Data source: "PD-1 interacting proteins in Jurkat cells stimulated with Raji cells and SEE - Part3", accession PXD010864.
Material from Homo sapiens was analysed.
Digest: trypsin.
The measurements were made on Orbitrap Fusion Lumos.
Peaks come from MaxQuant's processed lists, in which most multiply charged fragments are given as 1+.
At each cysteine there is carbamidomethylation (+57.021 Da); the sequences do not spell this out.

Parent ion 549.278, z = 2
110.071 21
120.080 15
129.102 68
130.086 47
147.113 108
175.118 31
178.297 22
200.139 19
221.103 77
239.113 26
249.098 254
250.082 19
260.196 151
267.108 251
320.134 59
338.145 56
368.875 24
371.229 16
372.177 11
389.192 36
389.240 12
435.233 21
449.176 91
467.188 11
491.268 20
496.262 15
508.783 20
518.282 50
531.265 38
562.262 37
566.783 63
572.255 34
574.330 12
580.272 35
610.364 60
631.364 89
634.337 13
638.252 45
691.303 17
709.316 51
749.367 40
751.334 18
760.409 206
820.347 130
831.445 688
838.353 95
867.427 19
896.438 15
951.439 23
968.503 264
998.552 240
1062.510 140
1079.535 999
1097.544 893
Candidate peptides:
#1 EHAELEELK: high, 99%
Calculated mass: 1096.5401 Da
Intensity explained: 65%
Precursor neutral mass: 1096.541 Da
Residues whose order the peaks leave open: none
Peak identities: 147.113 -> y1 | 260.196 -> y2 | 389.240 -> y3 | 518.282 -> y4 | 631.364 -> y5 | 760.409 -> y6 | 831.445 -> y7 | 968.503 -> y8 | 267.108 -> b2 | 338.145 -> b3 | 467.188 -> b4 | 580.272 -> b5 | 709.316 -> b6 | 838.353 -> b7 | 951.439 -> b8 | 129.102 -> y1-H2O | 130.086 -> y1-NH3 | 371.229 -> y3-H2O | 249.098 -> b2-H2O | 320.134 -> b3-H2O | 449.176 -> b4-H2O | 562.262 -> b5-H2O | 691.303 -> b6-H2O | 820.347 -> b7-H2O | 239.113 -> a2 | 1097.544 -> prec | 372.177 -> int. ELE | 110.071 -> imm. H